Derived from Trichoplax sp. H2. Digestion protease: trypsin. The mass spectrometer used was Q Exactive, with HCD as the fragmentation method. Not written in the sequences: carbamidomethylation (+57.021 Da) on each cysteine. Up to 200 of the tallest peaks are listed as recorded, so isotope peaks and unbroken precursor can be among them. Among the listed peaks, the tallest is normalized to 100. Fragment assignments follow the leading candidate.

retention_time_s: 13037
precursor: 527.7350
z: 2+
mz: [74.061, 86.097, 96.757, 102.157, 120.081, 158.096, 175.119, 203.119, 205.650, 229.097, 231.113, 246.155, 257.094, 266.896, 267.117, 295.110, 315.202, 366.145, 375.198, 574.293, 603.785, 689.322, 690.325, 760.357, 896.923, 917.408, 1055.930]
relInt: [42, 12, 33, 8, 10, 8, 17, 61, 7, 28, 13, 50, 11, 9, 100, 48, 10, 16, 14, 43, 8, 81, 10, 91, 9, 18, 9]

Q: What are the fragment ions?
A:
mz,ion
120.081,imm(F)
175.119,y1
231.113,b2-CH4SO
246.155,y2
267.117,a2
295.110,b2
366.145,b3
375.198,y3
574.293,y5
689.322,y6
690.325,y6 isotope
760.357,y7

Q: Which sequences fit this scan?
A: M(ox)FADQAEAR 99%